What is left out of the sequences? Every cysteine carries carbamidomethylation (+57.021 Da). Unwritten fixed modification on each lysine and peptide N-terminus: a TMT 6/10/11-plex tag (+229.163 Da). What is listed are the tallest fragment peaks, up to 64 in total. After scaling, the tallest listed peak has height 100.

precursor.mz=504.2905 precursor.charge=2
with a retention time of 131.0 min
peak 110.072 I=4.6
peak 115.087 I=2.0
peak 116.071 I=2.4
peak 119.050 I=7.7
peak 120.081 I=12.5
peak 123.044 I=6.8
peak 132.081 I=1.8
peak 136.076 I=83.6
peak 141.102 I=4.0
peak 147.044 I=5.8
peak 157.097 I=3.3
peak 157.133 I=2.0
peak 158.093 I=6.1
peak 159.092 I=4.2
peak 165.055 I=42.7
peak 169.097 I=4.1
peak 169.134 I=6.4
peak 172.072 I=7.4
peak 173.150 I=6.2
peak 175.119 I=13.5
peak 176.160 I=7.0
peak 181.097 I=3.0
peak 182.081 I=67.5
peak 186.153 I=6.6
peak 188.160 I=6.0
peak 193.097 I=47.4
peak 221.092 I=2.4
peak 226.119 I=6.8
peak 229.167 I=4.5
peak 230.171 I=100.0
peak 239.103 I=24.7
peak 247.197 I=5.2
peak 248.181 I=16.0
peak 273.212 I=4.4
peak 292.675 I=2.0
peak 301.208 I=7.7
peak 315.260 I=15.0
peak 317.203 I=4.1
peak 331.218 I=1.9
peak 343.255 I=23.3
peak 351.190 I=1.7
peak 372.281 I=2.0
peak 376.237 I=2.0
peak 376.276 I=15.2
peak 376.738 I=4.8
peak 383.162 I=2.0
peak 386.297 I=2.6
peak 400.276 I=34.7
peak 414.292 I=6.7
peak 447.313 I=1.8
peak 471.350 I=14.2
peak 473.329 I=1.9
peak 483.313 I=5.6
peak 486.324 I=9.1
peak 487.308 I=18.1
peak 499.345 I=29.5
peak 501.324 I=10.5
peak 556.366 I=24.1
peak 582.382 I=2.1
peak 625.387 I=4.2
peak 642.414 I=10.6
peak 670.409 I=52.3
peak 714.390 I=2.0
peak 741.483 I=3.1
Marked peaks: Y immonium at 136.08; int(GV) at 157.10; int(GN) at 172.07; y1 at 182.08; y2-18 at 221.09; intact tag at 230.17; y2 at 239.10; a1 at 315.26; b1 at 343.26; a2 at 372.28; b2 at 400.28; a3 at 471.35; b3 at 499.35; b4 at 556.37; a5 at 642.41; b5 at 670.41
Ranked matches:
- IGVGNVGY, 99%
Mods: only the fixed ones
Elemental formula: C43[13C]4H75N10[15N]O13
Calculated mass: 1006.5650 Da
Matched intensity: 59%
Bonds covered: 7 of 7
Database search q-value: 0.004
Protein: Photosystem I reaction center subunit II (psaD, Q4G369)
Protein's organism: Emiliania huxleyi
Observed mass: 1006.566 Da
Peptide ends: one end was not made by the enzyme

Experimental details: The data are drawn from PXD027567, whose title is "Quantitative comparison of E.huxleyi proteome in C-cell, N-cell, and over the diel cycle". The material is from Emiliania huxleyi. Enzyme: trypsin. Mass spectrometer: Q Exactive HF. Fragmentation method: HCD.